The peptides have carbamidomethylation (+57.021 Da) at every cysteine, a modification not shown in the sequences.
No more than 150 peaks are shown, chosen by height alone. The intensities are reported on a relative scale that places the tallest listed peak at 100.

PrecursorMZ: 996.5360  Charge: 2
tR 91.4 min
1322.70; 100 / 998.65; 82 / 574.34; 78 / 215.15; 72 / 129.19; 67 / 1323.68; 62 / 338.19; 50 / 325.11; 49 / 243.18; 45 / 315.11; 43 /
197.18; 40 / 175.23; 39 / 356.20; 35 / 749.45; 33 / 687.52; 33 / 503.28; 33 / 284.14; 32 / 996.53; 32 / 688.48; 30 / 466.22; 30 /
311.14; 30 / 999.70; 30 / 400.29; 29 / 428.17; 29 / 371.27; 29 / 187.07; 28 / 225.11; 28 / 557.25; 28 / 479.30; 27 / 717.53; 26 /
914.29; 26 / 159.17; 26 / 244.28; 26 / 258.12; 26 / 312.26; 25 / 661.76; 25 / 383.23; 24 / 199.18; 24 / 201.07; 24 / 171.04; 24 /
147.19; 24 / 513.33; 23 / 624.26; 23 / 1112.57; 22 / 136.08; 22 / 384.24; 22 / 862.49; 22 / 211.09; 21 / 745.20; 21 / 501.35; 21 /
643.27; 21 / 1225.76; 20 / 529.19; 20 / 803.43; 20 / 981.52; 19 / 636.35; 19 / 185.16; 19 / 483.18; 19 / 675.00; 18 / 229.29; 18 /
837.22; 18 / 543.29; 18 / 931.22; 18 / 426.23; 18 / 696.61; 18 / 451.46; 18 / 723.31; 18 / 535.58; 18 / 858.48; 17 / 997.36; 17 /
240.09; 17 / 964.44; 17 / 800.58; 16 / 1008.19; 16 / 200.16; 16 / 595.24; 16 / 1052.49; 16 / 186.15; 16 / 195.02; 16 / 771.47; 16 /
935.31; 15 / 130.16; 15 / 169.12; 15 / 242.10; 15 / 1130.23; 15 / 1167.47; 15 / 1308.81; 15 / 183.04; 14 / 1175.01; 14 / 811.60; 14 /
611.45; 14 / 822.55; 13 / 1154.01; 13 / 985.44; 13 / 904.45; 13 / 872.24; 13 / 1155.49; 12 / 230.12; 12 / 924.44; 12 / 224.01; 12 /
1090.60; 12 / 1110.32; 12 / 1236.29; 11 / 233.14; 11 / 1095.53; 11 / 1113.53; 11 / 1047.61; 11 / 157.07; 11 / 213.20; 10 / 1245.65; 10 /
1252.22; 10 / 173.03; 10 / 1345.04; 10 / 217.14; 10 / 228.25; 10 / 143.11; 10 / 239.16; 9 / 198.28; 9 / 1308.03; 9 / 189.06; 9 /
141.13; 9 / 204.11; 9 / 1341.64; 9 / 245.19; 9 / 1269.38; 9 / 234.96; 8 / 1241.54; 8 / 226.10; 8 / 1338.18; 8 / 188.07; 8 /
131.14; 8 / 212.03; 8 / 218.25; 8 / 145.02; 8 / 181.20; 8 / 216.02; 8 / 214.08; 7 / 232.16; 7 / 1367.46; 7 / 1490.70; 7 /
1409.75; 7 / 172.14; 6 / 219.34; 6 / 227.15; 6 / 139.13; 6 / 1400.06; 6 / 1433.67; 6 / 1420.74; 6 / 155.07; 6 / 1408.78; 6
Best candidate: EILGAGEPLNPDVIAQVEK
Reliability: high
Other contenders: none in contention
Formula: C88H146N22O30
Calculated monoisotopic mass: 1991.0575 Da
Protein's organism: Mycolicibacterium smegmatis
Residues the ladder does not order: E1-I2, G4-E7, P11-V13, Q16-E18
Explained peaks: y_1-18 129.19 | y_1 147.19 | a_2 215.15 | b_2-18 225.11 | b_2 243.18 | y_2-18 258.12 | b_3-18 338.19 | b_3 356.20 | b_5-18 466.22 | y_4 503.28 | a_6 513.33 | y_5 574.34 | y_6 687.52 | b_8-18 749.45 | b_9-18 862.49 | y_9-17 981.52 | y_9 998.65 | y_9 iso1 999.70 | y_10 1112.57 | y_10 iso1 1113.53 | y_11 1225.76 | y_12 1322.70 | y_12 iso1 1323.68 | y_13-18 1433.67 | y_14-18 1490.70

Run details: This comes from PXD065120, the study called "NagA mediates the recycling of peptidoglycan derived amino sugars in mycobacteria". The sample was taken from Mycolicibacterium smegmatis. Sample conditions: material: whole cells; medium: Middlebrook 7H9; time: mid-exponential phase (OD600 0.8); genotype: nagA deletion mutant. Protein digestion was performed with trypsin. The instrument used was Orbitrap Fusion. Fragment masses are of low resolution, good to about 0.5 m/z.